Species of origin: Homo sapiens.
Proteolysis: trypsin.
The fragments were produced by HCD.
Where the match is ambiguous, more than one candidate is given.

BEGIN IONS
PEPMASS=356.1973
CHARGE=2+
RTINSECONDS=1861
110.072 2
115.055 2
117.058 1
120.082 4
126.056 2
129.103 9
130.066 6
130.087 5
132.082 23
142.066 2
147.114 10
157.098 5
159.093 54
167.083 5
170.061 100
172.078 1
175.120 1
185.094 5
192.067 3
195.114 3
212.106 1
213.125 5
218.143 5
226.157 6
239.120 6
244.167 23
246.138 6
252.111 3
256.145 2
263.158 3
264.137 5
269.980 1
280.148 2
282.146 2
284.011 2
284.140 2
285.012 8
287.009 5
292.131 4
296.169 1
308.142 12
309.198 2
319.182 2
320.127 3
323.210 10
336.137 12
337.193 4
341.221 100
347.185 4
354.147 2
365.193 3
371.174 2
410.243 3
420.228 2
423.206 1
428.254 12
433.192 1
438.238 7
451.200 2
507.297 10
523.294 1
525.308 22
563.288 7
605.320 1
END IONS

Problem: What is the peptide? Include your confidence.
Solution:
1. WPSPPK (99%)

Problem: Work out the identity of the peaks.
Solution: 129.103 (y1-H2O+), 130.087 (y1-NH3+), 147.114 (y1+), 157.098 (int. PS-CO), 159.093 (W immonium), 167.083 (int. PS-H2O), 185.094 (int. PS), 195.114 (int. PP), 226.157 (y2-H2O+), 244.167 (y2+), 256.145 (a2+), 263.158 (y5++), 264.137 (int. PSP-H2O), 282.146 (int. PSP), 284.140 (b2+), 323.210 (y3-H2O+), 341.221 (y3+), 371.174 (b3+), 410.243 (y4-H2O+), 428.254 (y4+), 507.297 (y5-H2O+), 525.308 (y5+)